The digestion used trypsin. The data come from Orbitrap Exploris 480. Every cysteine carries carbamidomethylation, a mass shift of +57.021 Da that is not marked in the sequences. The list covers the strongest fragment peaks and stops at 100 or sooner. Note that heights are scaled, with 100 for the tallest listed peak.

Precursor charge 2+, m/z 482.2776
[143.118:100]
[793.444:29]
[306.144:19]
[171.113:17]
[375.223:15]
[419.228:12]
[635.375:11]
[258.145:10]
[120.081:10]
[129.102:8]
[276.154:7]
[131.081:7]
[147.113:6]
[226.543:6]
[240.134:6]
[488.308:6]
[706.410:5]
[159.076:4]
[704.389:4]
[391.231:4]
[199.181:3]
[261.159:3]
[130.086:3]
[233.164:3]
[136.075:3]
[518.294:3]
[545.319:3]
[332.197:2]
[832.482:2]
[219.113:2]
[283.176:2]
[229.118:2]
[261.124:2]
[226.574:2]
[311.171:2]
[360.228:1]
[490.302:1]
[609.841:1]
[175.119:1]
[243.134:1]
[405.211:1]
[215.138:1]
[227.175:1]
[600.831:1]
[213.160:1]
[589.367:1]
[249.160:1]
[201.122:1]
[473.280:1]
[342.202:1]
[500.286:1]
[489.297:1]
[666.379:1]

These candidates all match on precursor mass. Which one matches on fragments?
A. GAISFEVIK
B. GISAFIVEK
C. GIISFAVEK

The answer is B. For the b and y ions, the match counts are 3 for A, 9 for B and 6 for C.

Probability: 99%
Fragment ions:
- 120.081: immonium F
- 129.102: y1-H2O
- 130.086: y1-NH3
- 131.081: int(SA-CO)
- 143.118: a2
- 147.113: y1
- 159.076: int(SA)
- 171.113: b2
- 201.122: int(IS)
- 213.160: int(IV)
- 219.113: int(AF)
- 229.118: int(VE)
- 233.164: int(FI-CO)
- 240.134: b3-H2O
- 258.145: b3
- 261.159: int(FI)
- 276.154: y2
- 306.144: int(SAF)
- 311.171: b4-H2O
- 332.197: int(AFI)
- 342.202: int(IVE)
- 360.228: int(FIV)
- 375.223: y3
- 419.228: int(ISAF)
- 488.308: y4
- 635.375: y5
- 706.410: y6
- 793.444: y7